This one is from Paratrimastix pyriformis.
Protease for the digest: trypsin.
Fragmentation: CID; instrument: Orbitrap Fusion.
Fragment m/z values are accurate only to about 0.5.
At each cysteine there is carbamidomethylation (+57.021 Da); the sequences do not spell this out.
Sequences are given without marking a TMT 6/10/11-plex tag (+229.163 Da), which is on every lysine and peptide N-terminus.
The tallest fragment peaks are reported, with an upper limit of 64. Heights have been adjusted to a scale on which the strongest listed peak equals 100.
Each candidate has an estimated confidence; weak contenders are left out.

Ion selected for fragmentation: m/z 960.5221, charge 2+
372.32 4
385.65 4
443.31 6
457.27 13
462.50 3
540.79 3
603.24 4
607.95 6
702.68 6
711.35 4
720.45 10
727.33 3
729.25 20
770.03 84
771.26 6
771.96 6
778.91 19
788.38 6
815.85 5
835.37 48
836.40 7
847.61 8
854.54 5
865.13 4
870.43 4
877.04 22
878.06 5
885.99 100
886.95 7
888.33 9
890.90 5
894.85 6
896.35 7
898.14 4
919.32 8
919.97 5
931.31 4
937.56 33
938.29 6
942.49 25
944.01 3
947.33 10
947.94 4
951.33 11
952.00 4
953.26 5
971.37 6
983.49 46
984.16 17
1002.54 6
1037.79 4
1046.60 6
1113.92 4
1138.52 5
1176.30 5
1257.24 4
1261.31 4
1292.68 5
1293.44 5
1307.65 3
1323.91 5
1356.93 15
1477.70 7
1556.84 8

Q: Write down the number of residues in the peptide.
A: 16 residues long.

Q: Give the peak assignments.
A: 372.32 is b2, 443.31 is b3, 727.33 is y6, 870.43 is b7, 937.56 is y8, 951.33 is parent-H2O++, 983.49 is b8, 1356.93 is b11, 1477.70 is y13, 1556.84 is b13

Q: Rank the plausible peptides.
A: AAAPENSLPLYTVLTM
Certainty: very high

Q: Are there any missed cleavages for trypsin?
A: No, none.

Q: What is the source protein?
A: NADH-dependent butanol dehydrogenase A (PAPYR_276, A0ABQ8UVA6), residues 127 to 142.